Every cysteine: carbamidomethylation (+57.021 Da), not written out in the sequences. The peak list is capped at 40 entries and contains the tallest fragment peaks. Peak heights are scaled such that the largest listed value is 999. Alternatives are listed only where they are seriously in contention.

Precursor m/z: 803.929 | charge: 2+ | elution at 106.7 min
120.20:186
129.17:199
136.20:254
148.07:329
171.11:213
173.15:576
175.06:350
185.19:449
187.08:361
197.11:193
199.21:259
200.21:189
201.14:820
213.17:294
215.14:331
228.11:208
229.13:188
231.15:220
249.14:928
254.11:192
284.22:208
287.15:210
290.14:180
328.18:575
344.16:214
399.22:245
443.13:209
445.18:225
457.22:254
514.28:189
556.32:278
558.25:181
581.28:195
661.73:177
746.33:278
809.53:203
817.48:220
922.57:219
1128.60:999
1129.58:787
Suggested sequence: SLMFPTLASLIEER 0.90
Formula: C72H119N17O22S; Theoretical neutral mass: 1605.8436 Da; Share of listed intensity explained: 36%; Protein's organism: Mycolicibacterium smegmatis; Order not shown by the fragments: S1-L2, M3-F4, P5-L7, S9-E13
Ion assignments: 1128.60 -> y10, 201.14 -> b2, 1129.58 -> y10+i, 173.15 -> a2, 175.06 -> y1, 746.33 -> y6, 817.48 -> y7, 287.15 -> y2-NH3, 120.20 -> Imm-F, 558.25 -> b5-H2O

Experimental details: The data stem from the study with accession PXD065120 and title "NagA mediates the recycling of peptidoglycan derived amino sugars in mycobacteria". This one is from Mycolicibacterium smegmatis. Sample conditions: material: whole cells; medium: Middlebrook 7H9; time: mid-exponential phase (OD600 0.8); genotype: wild type. The proteins underwent trypsin digestion. Data acquired on Orbitrap Fusion. Low-resolution MS/MS; allow 0.5 m/z on fragment masses.